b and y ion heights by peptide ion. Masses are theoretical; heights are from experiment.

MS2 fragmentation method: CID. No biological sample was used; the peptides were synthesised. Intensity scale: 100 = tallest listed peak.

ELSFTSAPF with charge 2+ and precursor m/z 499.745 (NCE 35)
869.4404,3 "y8"
833.4039,2 "b8"
756.3563,6 "y7"
736.3512,26 "b7"
669.3243,15 "y6"
665.3141,39 "b6"
578.2820,1 "b5"
477.2344,100 "b4"
421.2082,34 "y4"
334.1761,63 "y3"
330.1660,4 "b3"
263.1390,50 "y2"
243.1339,5 "b2"
166.0863,4 "y1"

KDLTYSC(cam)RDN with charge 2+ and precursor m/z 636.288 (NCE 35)
1143.4735,26 "y9"
1139.5150,8 "b9"
1028.4465,75 "y8"
1024.4880,8 "b8"
915.3625,34 "y7"
868.3869,6 "b7"
814.3148,49 "y6"
708.3563,12 "b6"
651.2515,14 "y5"
572.2404,52 "y9++"
570.2611,100 "b9++"
564.2195,22 "y4"
514.7269,35 "y8++"
458.2609,12 "b4"
458.1849,12 "y7++"
404.1888,5 "y3"
357.2133,13 "b3"
326.1294,10 "y5++"
311.1658,3 "b5++"
248.0877,2 "y2"
244.1292,19 "b2"

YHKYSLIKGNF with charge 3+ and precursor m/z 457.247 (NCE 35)
1090.6044,1 "b9"
1069.6040,1 "y9"
1033.5829,1 "b8"
941.5091,2 "y8"
905.4880,5 "b7"
792.4039,3 "b6"
778.4457,3 "y7"
691.4138,6 "y6"
679.3198,3 "b5"
603.8351,42 "y10++"
602.8273,100 "b10++"
592.2878,8 "b4"
578.3297,40 "y5"
535.3057,20 "y9++"
517.2951,5 "b8++"
471.2582,2 "y8++"
465.2456,14 "y4"
429.2245,10 "b3"
396.7056,24 "b6++"
389.7265,1 "y7++"
346.2105,3 "y6++"
340.1635,5 "b5++"
337.1506,2 "y3"
301.1295,26 "b2"
296.6476,6 "b4++"
289.6685,3 "y5++"
280.1292,1 "y2"
233.1264,1 "y4++"
215.1159,1 "b3++"
166.0863,26 "y1"
151.0684,1 "b2++"

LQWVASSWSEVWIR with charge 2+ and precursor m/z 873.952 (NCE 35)
1633.8121,1 "y13"
1572.7845,12 "b13"
1505.7535,49 "y12"
1459.7004,16 "b12"
1319.6743,34 "y11"
1273.6212,50 "b11"
1220.6058,100 "y10"
1174.5527,17 "b10"
1149.5687,99 "y9"
1062.5367,51 "y8"
1045.5101,11 "b9"
975.5047,55 "y7"
958.4781,21 "b8"
817.4097,6 "y13++"
789.4254,71 "y6"
772.3988,19 "b7"
753.3804,65 "y12++"
702.3933,25 "y5"
685.3668,14 "b6"
660.3408,2 "y11++"
598.3348,26 "b5"
575.2880,2 "y9++"
573.3508,37 "y4"
531.7720,1 "y8++"
527.2977,23 "b4"
488.2560,1 "y7++"
474.2823,80 "y3"
428.2292,25 "b3"
288.2030,12 "y2"

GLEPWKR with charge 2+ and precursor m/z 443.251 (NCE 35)
828.4727,1 "y6"
715.3886,17 "y5"
711.3824,1 "b6"
586.3460,100 "y4"
583.2875,1 "b5"
489.2932,3 "y3"
414.7400,3 "y6++"
397.2082,1 "b4"
358.1979,8 "y5++"
303.2139,2 "y2"
300.1554,5 "b3"
293.6766,12 "y4++"
175.1190,4 "y1"
171.1128,21 "b2"

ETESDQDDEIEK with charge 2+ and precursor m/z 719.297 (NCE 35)
1308.5437,1 "y11"
1291.4808,11 "b11"
1207.4961,25 "y10"
1162.4382,17 "b10"
1078.4535,90 "y9"
1049.3541,6 "b9"
991.4214,61 "y8"
920.3116,6 "b8"
876.3945,68 "y7"
805.2846,6 "b7"
748.3359,100 "y6"
690.2577,13 "b6"
654.7755,17 "y11++"
633.3090,33 "y5"
604.2517,33 "y10++"
562.1991,10 "b5"
539.7304,25 "y9++"
518.2820,22 "y4"
496.2144,2 "y8++"
447.1722,2 "b4"
438.7009,3 "y7++"
389.2395,34 "y3"
360.1401,4 "b3"
276.1554,34 "y2"
231.0975,3 "b2"

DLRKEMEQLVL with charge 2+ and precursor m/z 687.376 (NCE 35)
1258.7188,1 "y10"
1242.6511,1 "b10"
1145.6348,2 "y9"
1143.5826,4 "b9"
1030.4987,7 "b8"
989.5336,3 "y8"
902.4400,8 "b7"
861.4387,1 "y7"
773.3975,7 "b6"
732.3961,1 "y6"
642.3569,22 "b5"
629.8630,36 "y10++"
621.8292,100 "b10++"
601.3555,5 "y5"
573.3210,7 "y9++"
572.2950,25 "b9++"
515.7529,9 "b8++"
513.3143,4 "b4"
495.2704,1 "y8++"
472.3130,3 "y4"
387.2024,3 "b6++"
385.2194,4 "b3"
344.2544,1 "y3"
231.1703,1 "y2"
229.1183,5 "b2"

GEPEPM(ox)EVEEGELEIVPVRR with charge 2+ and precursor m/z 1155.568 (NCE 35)
1979.9154,2 "b18"
1897.9688,1 "y16"
1783.7942,7 "b16"
1684.7258,5 "b15"
1653.8806,1 "y14"
1571.6417,16 "b14"
1524.8380,33 "y13"
1425.7697,8 "y12"
1329.5151,22 "b12"
1296.7271,75 "y11"
1200.4725,2 "b11"
1167.6844,100 "y10"
1143.4510,24 "b10"
1110.6630,13 "y9"
1068.5120,2 "b19++"
1014.4084,25 "b9"
1014.0093,13 "y17++"
981.6204,81 "y8"
885.3658,12 "b8"
868.5363,14 "y7"
827.4440,15 "y14++"
786.2974,12 "b7"
762.9227,94 "y13++"
739.4937,46 "y6"
713.3884,6 "y12++"
657.2549,8 "b6"
626.4097,18 "y5"
584.3458,25 "y10++"
527.3412,46 "y4"
510.2195,46 "b5"
413.1667,6 "b4"
331.2201,1 "y2"

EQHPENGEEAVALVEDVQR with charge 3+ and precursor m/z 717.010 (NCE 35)
1404.6390,1 "b13"
1291.5549,2 "b12"
1228.6532,1 "y11"
1220.5178,2 "b11"
1121.4495,3 "b10"
1099.6106,1 "y10"
1050.4124,1 "b9"
1028.5735,1 "y9"
1010.4902,1 "y18++"
987.9556,33 "b18++"
946.4609,1 "y17++"
929.5051,14 "y8"
923.9263,18 "b17++"
921.3697,1 "b8"
874.3921,14 "b16++"
858.4680,22 "y7"
829.4050,1 "y15++"
816.8787,36 "b15++"
792.3271,1 "b7"
752.3574,48 "b14++"
745.3839,46 "y6"
735.3057,1 "b6"
707.8622,6 "y13++"
702.8231,71 "b13++"
679.3515,1 "y12++"
646.3155,100 "y5"
646.2811,100 "b12++"
621.2627,1 "b5"
614.8303,1 "y11++"
610.7626,12 "b11++"
561.2283,7 "b10++"
550.3090,1 "y10++"
525.7098,1 "b9++"
517.2729,28 "y4"
514.7904,2 "y9++"
492.2201,1 "b4"
465.2562,2 "y8++"
461.1885,1 "b8++"
429.7376,1 "y7++"
402.2459,5 "y3"
395.1674,1 "b3"
373.1956,1 "y6++"
368.1565,1 "b6++"
323.6614,1 "y5++"
311.1350,1 "b5++"
303.1775,7 "y2"
259.1401,1 "y4++"
258.1085,1 "b2"
246.6137,1 "b4++"

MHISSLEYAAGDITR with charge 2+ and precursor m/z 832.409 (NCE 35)
1532.7704,1 "y14"
1489.6991,4 "b14"
1395.7114,84 "y13"
1388.6515,6 "b13"
1282.6273,100 "y12"
1275.5674,12 "b12"
1195.5953,34 "y11"
1160.5405,8 "b11"
1108.5634,29 "y10"
1103.5190,40 "b10"
1032.4819,38 "b9"
995.4792,58 "y9"
961.4448,30 "b8"
866.4366,56 "y8"
798.3815,37 "b7"
766.8888,28 "y14++"
745.3532,1 "b14++"
703.3734,37 "y7"
698.3594,1 "y13++"
669.3389,23 "b6"
638.2874,1 "b12++"
632.3362,37 "y6"
598.3013,1 "y11++"
561.2991,35 "y5"
556.2548,7 "b5"
552.2631,1 "b10++"
504.2776,7 "y4"
498.2433,1 "y9++"
481.2260,1 "b8++"
469.2228,6 "b4"
389.2507,11 "y3"
382.1907,35 "b3"
352.1903,1 "y7++"
276.1666,3 "y2"
269.1067,27 "b2"